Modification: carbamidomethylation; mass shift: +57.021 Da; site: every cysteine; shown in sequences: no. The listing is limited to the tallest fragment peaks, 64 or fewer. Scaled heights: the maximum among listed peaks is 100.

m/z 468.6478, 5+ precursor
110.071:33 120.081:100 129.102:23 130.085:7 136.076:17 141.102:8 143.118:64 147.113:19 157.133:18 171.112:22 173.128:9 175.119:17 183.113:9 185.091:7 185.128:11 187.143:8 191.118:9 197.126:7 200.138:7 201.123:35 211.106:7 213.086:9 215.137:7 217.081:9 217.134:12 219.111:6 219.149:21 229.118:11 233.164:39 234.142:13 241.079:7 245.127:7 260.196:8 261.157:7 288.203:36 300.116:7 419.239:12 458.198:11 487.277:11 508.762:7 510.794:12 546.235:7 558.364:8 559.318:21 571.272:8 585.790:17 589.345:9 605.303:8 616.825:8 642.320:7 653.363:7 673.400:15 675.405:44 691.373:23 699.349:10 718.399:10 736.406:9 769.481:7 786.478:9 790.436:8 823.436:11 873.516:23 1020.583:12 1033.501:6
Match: DITDTLVAINIHDGAHHLDLR (very likely, 90%)
PTMs: none
Elemental formula: C101H163N31O33
Calculated mass: 2338.2030 Da
Error: -0.1 ppm
Share of listed intensity explained: 20%
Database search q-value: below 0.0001
Source protein: Lysosomal Pro-X carboxypeptidase (Prcp, Q7TMR0)
Residues: 438-458
Taxon: Mus musculus
Residues whose order the peaks leave open: D1-I2, T3-T5, L6-I9, N10-I11, D13-A15, H17-D19
Interpreted peaks:
m/z 110.071: H immonium
m/z 175.119: y1
m/z 201.123: a2
m/z 211.106: b2-H2O
m/z 229.118: b2
m/z 288.203: y2
m/z 546.235: b5
m/z 585.790: y10 2+
m/z 653.363: y5
m/z 699.349: y12 2+
m/z 790.436: y6
m/z 1033.501: y9

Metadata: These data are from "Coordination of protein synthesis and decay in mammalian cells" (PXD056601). Sample origin: Mus musculus. Enzyme used for proteolysis: trypsin. The fragmentation method was HCD, and the measurements were made on Orbitrap Exploris 480.